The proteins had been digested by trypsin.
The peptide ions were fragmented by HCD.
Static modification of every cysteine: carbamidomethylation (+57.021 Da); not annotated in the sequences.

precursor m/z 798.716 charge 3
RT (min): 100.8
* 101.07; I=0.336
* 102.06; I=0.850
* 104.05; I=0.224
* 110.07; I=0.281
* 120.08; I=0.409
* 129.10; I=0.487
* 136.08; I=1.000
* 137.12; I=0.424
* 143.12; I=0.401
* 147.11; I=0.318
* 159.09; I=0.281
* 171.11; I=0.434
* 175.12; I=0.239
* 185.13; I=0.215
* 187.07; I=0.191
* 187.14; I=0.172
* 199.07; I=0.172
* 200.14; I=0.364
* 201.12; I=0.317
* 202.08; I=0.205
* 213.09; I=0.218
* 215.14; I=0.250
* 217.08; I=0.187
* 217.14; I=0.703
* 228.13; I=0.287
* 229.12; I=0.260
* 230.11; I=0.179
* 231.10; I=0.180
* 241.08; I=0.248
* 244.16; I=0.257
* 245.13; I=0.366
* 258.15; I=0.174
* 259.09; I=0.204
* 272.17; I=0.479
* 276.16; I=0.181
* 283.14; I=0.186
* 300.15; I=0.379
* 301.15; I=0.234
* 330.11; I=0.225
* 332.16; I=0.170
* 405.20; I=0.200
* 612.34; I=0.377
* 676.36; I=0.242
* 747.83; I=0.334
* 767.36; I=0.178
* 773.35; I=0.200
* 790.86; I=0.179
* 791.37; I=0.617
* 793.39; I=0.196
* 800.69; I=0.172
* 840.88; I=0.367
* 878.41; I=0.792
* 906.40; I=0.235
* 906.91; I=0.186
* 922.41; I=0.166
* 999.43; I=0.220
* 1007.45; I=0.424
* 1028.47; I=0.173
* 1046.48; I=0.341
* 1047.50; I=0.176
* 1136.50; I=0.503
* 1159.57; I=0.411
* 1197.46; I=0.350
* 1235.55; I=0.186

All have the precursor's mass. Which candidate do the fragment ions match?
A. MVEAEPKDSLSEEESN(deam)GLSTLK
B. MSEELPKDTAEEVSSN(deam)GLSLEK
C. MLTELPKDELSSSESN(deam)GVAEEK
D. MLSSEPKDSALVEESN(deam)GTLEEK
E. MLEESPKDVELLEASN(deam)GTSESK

D. Per candidate, the matched b and y ions number 1 for A, 2 for B, 4 for C, 13 for D and 2 for E.

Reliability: very strong
Fragment annotation: 102.06 [E immonium] | 104.05 [M immonium] | 129.10 [y1-H2O] | 147.11 [y1] | 217.14 [a2] | 245.13 [b2] | 258.15 [y2-H2O] | 276.16 [y2] | 332.16 [b3] | 405.20 [y3] | 612.34 [PKDSAL internal] | 676.36 [y6] | 791.37 [y7] | 878.41 [y8] | 1007.45 [y9] | 1028.47 [b10-H2O] | 1046.48 [b10] | 1136.50 [y10] | 1159.57 [b11] | 1235.55 [y11]